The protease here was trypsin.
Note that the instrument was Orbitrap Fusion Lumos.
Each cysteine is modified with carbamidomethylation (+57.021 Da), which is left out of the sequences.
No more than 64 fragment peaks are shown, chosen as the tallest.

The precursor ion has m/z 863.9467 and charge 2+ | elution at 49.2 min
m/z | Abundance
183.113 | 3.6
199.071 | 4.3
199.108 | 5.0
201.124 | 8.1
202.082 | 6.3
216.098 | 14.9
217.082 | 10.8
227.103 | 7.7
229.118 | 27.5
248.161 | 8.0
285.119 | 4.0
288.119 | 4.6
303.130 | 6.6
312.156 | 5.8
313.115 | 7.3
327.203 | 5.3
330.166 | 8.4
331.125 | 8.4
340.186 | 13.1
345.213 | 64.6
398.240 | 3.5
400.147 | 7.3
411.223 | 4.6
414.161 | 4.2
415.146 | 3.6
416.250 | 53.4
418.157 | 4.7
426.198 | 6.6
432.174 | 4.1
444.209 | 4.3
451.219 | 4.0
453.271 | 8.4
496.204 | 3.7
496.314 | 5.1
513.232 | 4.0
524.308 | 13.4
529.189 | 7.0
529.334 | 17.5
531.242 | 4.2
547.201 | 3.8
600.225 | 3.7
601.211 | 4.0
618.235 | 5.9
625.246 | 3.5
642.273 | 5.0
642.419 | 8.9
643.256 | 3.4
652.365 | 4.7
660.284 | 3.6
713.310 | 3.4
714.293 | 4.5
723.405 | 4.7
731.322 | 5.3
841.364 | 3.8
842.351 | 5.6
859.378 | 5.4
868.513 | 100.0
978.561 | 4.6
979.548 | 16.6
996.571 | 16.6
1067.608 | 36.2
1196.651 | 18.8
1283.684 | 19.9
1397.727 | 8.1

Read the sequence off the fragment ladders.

Neutral precursor mass: 1725.879 Da, from m/z 863.9467 at charge 2+.

Take water plus a proton (19.018) as the start and read the y series from the C-terminus:
y2 248.161: +229.143 = possibly K + T
y3 345.213: +97.052 = P
y4 416.250: +71.037 = A
y5 529.334: +113.084 = L/I
y6 642.419: +113.085 = L/I
y8 868.513: +226.094 = possibly E + P
y9 996.571: +128.058 = Q
y10 1067.608: +71.037 = A
y11 1196.651: +129.043 = E
y12 1283.684: +87.033 = S
y13 1397.727: +114.043 = N
From the end of the y ladder to the whole peptide (MH+): 329.16 = residues left unassigned

b-ion ladder, read starting at the N-terminus, from a single proton (1.007):
b2 229.118: +228.111 = possibly D + L/I, or E + V, or M + P
b3 330.166: +101.048 = T
b4 444.209: +114.043 = N
b5 531.242: +87.033 = S
b6 660.284: +129.042 = E
b7 731.322: +71.038 = A
b8 859.378: +128.056 = Q

Putting the steps together: [228.111 Da]TNSEAQ[226.094 Da]LLAP[229.143 Da]. This is not a full sequence. Any L could be I.

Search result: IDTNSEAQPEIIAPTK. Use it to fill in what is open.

ID weighs 228.111, for the gap of 228.111.
PE weighs 226.095, for the gap of 226.094.
TK weighs 229.143, for the gap of 229.143.
Whole peptide: calculated 1725.878 Da, measured 1725.879.

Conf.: confident
Peak identities: 248.161 = y2, 345.213 = y3, 416.250 = y4, 529.334 = y5, 642.419 = y6, 868.513 = y8, 996.571 = y9, 1067.608 = y10, 1196.651 = y11, 1283.684 = y12, 1397.727 = y13, 229.118 = b2, 330.166 = b3, 444.209 = b4, 531.242 = b5, 660.284 = b6, 731.322 = b7, 859.378 = b8, 327.203 = y3-H2O, 398.240 = y4-H2O, 978.561 = y9-H2O, 979.548 = y9-NH3, 312.156 = b3-H2O, 426.198 = b4-H2O, 513.232 = b5-H2O, 642.273 = b6-H2O, 643.256 = b6-NH3, 713.310 = b7-H2O, 714.293 = b7-NH3, 841.364 = b8-H2O, 842.351 = b8-NH3, 201.124 = a2, 199.071 = int(DT-H2O), 199.108 = int(PT), 202.082 = int(NS), 216.098 = int(TN), 217.082 = int(DT), 227.103 = int(PE), 285.119 = int(TNS-H2O), 288.119 = int(SEA), 303.130 = int(TNS), 313.115 = int(DTN-H2O), 331.125 = int(DTN), 340.186 = int(PEI), 418.157 = int(DTNS), 432.174 = int(TNSE), 453.271 = int(PEII), 524.308 = int(PEIIA)